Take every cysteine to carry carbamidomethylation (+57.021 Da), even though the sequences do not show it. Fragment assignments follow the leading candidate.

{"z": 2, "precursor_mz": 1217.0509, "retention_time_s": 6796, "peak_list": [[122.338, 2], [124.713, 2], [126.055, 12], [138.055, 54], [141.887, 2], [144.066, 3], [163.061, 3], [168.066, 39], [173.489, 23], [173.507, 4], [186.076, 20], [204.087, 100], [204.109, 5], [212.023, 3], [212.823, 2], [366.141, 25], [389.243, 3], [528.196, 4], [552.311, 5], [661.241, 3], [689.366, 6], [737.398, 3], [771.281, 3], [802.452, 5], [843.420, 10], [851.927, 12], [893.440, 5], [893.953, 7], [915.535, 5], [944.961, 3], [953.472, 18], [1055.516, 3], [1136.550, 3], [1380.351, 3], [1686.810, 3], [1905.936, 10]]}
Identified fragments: y3 +LEK = 389.24, y4 +Y = 552.31, y5 +H = 689.37, y6 +L = 802.45, y7 +I = 915.54, b7-NH3 = 771.28, ox HexNAc fragment = 138.06, ox HexNAc fragment = 144.07, ox HexNAc-2H2O = 168.07, ox HexNAc-H2O = 186.08, ox HexNAc = 204.09, ox HexHexNAc = 366.14, ox Hex2HexNAc = 528.20, Y0++ = 851.93, Y1++ = 953.47, Y1 = 1905.94
Proposed peptide: DN(+730.26)ATQEEILHYLEK (probable)
Mods: an N-glycan of composition HexNAc2Hex2 on N2
Molecular formula: C102H161N21O47
Precursor mass error: +0.8 ppm
Bond coverage: 5 of 13
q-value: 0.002
Protein: Prosaposin (Psap, Q61207)
Residues whose order the peaks leave open: D1-E7, L12-K14

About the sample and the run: This one is from Mus musculus. Proteins were cut into peptides with trypsin. Mass spectrometer: Orbitrap Fusion Lumos. Fragmentation method: HCD.